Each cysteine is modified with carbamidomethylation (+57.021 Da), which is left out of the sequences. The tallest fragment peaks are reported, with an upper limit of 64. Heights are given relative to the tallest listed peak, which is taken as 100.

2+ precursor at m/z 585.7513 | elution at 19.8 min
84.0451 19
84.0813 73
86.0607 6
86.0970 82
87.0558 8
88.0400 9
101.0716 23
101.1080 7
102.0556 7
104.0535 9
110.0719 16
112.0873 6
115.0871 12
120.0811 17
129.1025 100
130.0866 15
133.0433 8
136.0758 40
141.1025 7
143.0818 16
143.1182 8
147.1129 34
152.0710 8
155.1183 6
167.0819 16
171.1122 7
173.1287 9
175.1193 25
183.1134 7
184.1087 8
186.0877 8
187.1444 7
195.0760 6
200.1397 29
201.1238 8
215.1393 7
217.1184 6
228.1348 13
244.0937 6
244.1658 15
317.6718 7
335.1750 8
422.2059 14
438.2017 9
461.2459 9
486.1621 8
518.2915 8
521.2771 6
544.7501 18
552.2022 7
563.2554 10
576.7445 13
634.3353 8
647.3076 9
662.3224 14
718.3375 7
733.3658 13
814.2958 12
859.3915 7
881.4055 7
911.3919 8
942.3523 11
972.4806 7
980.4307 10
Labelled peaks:
147.11 → y(1) +K
335.18 → y(3) +GM
422.21 → y(4) +S
521.28 → y(5) +V
911.39 → y(8) +NEM(+15.99)
129.10 → y(1)-H2O
130.09 → y(1)-NH3
486.16 → b(4)-NH3
101.07 → a(1)
576.74 → precursor-H2O 2+
84.05 → imm. E-H2O
84.08 → imm. K-NH3
87.06 → imm. N
101.11 → imm. K
102.06 → imm. E
104.05 → imm. M
Putative IDs:
  QMNEM(+15.99)VSGMK - 90%
Modifications: oxidation on M5
Monoisotopic mass: 1169.4879 Da
Mass error: +0.1 ppm
Bonds covered: 5 of 9

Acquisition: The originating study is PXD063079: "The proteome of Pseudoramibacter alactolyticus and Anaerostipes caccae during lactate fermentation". Species in the dataset: Anaerostipes caccae and Pseudoramibacter alactolyticus. Sample conditions: material: cells; time: mid-exponential phase. Digestion of the proteins employed trypsin. MS/MS on Q Exactive, fragmentation by HCD.